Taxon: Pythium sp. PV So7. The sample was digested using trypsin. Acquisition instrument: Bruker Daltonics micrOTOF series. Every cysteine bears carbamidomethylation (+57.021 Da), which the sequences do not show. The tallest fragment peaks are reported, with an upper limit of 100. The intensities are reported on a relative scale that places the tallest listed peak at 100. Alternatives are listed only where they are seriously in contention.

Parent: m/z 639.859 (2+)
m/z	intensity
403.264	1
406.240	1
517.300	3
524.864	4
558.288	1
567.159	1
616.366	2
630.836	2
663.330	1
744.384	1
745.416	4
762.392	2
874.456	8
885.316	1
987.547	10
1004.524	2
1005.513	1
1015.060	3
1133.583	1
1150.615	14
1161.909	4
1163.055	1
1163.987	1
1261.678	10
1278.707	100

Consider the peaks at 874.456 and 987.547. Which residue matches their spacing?
Delta = 113.091; match: leucine or isoleucine (L/I) (residue mass 113.084).

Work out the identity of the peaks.
403.264 -> y3+; 517.300 -> y4+; 558.288 -> b9-NH3++; 616.366 -> y5+; 630.836 -> precursor-H2O++; 663.330 -> b5+; 744.384 -> b6-H2O+; 745.416 -> y6+; 762.392 -> b6+; 874.456 -> y7+; 987.547 -> y8+; 1004.524 -> b8+; 1133.583 -> y9-NH3+; 1150.615 -> y9+

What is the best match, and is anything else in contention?
KYIEEVNKQK
Probability: 99%
Other contenders: -

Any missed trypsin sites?
The missed-cleavage count is 2, with no cut after K1 and K8.

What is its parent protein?
ACB domain-containing protein (P43SY_005440, A0AAD5M187, Pythium insidiosum), residues 75 to 84.